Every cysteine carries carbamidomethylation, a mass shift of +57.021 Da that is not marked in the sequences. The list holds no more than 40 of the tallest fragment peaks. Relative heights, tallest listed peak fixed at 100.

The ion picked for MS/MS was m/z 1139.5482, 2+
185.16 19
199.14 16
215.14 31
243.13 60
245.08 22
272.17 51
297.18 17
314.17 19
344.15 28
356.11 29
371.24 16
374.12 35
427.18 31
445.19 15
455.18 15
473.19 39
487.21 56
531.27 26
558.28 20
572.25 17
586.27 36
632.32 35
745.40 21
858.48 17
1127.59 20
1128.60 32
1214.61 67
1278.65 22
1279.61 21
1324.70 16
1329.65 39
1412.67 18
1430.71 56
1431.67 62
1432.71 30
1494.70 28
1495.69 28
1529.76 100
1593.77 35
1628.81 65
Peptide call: IEEDVVVTDSGM[+15.9949]ELLTCVPR - high
Modifications: oxidation on M12
Elemental formula: C95H160N24O36S2
Monoisotopic mass: 2277.0869 Da
Precursor error: -2.2 ppm
Share of listed intensity explained: 62%
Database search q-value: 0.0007
Observed mass: 2277.082 Da
Stretches of unproven order: I1-E2, E3-D4, T8-E13, P19-R20
Identified fragments:
185.16 19 ?
199.14 16 ?
215.14 31 a2
243.13 60 b2
245.08 22 ?
272.17 51 y2
297.18 17 ?
314.17 19 internal DVV
344.15 28 internal EDV
356.11 29 internal EED-H2O
371.24 16 y3
374.12 35 internal EED
427.18 31 ?
445.19 15 ?
455.18 15 ?
473.19 39 internal EEDV
487.21 56 b4
531.27 26 y4
558.28 20 a5
572.25 17 ?
586.27 36 b5
632.32 35 y5
745.40 21 y6
858.48 17 y7
1127.59 20 y10-CH4SO
1128.60 32 ?
1214.61 67 y11-CH4SO
1278.65 22 ?
1279.61 21 ?
1324.70 16 ?
1329.65 39 y12-CH4SO
1412.67 18 ?
1430.71 56 ?
1431.67 62 ?
1432.71 30 ?
1494.70 28 y13
1495.69 28 ?
1529.76 100 y14-CH4SO
1593.77 35 y14
1628.81 65 ?

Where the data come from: Enzyme: trypsin. What were the spectra measured on? Orbitrap Fusion Lumos.